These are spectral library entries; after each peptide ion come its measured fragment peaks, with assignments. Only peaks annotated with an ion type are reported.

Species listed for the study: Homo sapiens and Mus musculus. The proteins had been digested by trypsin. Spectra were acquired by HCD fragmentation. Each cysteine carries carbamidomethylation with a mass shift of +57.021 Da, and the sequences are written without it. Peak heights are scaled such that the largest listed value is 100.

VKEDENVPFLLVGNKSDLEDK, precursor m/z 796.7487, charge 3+
120.081 4 imm. F
129.102 100 y1-H2O
130.086 10 y1-NH3
147.113 24 y1
185.165 38 internal LV-CO
211.145 5 b2-NH3
213.160 28 internal LV
228.171 9 b2
262.138 9 y2
300.166 6 internal GNK
357.213 6 b3
358.214 7 internal PFL
488.166 5 internal EDEN
504.262 5 y4
552.784 5 y10++
586.313 4 b10++
601.286 5 b5
665.861 4 y12++
706.320 7 y6
715.332 6 b6
763.720 16 y20+++
787.925 25 y14++
790.753 6 p-H2O+++
814.394 16 b7
834.431 5 y7
837.459 4 y15++
893.453 4 b8-H2O
948.458 6 y8
958.998 4 y17++
987.470 4 y9-H2O
988.459 4 y9-NH3
1005.481 38 y9
1016.505 9 y18++
1058.523 14 b9
1072.029 4 y19-H2O++
1072.539 10 y19-NH3++
1081.038 20 y19++
1104.555 20 y10
1171.608 14 b10
1217.637 15 y11
1284.679 5 b11
1330.725 5 y12
1574.844 24 y14
Match confidence: near certain, 99%

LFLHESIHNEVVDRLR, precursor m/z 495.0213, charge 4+
110.071 65 imm. H
120.081 51 imm. F
158.092 6 y1-NH3
175.119 7 y1
187.108 86 internal VD-CO
215.102 22 internal VD
222.655 19 y3++
233.164 52 a2
239.114 4 internal HE-CO
251.150 20 internal LH
261.160 20 b2
267.108 10 internal HE
379.238 8 y6++
379.875 14 y9+++
398.221 6 internal FLH
401.714 13 y13++++
401.965 11 y13++++ 13C
429.983 17 y14++++
430.231 10 y14++++ 13C
443.761 6 y7++
444.308 5 y3
446.583 4 y11+++
466.748 15 y15++++
466.999 12 y15++++ 13C
489.597 5 y12+++
500.780 28 y8++
535.281 100 y13+++
569.307 18 y9++
572.977 22 y14+++
621.997 13 y15+++
625.851 8 y10++
669.367 38 y11++
724.883 8 y12-H2O++
725.379 15 y12-NH3++
733.889 62 y12++
802.419 19 y13++
Match confidence: near certain, 99%

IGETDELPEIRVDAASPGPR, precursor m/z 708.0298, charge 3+
143.118 12 a2
171.114 27 b2
175.119 10 y1
569.825 20 y11++
655.354 14 y7
682.867 92 y13++
739.410 51 y14++
803.929 48 y15++
861.440 50 y16++
911.970 75 y17++
976.502 21 y18++
995.985 21 y19-H2O++
1004.998 100 y19++
Match confidence: near certain, 99%